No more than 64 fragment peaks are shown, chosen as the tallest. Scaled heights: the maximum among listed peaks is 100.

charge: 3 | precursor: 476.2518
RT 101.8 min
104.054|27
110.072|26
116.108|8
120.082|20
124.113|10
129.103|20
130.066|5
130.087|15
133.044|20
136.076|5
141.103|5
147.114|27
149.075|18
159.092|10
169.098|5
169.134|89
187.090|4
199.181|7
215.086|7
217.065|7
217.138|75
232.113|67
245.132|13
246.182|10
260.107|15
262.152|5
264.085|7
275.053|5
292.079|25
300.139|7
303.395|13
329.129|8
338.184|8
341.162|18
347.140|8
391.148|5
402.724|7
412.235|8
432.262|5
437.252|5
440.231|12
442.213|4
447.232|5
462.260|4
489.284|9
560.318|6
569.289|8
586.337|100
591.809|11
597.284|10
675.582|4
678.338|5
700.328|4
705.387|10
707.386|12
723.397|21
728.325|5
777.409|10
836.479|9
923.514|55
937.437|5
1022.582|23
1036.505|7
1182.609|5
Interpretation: IMC(cam)VSLHPGWVK (very high, 99%)
Matched intensity: 67%; Bonds covered: 10 of 11; Species: Drosophila melanogaster; Precursor neutral mass: 1425.734 Da
Peak labels:
104.054|27 imm(M)
110.072|26 imm(H)
116.108|8 ?
120.082|20 ?
124.113|10 ?
129.103|20 y1-H2O
130.066|5 ?
130.087|15 y1-NH3
133.044|20 imm(C(cam))
136.076|5 ?
141.103|5 ?
147.114|27 y1
149.075|18 ?
159.092|10 imm(W)
169.098|5 ?
169.134|89 ?
187.090|4 ?
199.181|7 ?
215.086|7 ?
217.065|7 ?
217.138|75 a2
232.113|67 internal C(cam)V-CO
245.132|13 b2
246.182|10 y2
260.107|15 internal C(cam)V
262.152|5 ?
264.085|7 internal MC(cam)-CO
275.053|5 ?
292.079|25 internal MC(cam)
300.139|7 ?
303.395|13 ?
329.129|8 internal C(cam)VS-H2O
338.184|8 internal SLH
341.162|18 internal PGW
347.140|8 internal C(cam)VS
391.148|5 internal MC(cam)V
402.724|7 ?
412.235|8 ?
432.262|5 y3
437.252|5 internal VSLH
440.231|12 internal PGWV
442.213|4 ?
447.232|5 ?
462.260|4 y8(2+)
489.284|9 y4
560.318|6 ?
569.289|8 ?
586.337|100 y5
591.809|11 y10(2+)
597.284|10 ?
675.582|4 ?
678.338|5 ?
700.328|4 ?
705.387|10 ?
707.386|12 ?
723.397|21 y6
728.325|5 ?
777.409|10 ?
836.479|9 y7
923.514|55 y8
937.437|5 ?
1022.582|23 y9
1036.505|7 ?
1182.609|5 y10

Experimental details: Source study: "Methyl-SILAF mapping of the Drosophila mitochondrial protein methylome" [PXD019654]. The sample analysed here came from Drosophila melanogaster. Peptides were produced with trypsin as the protease. Frag. method: HCD.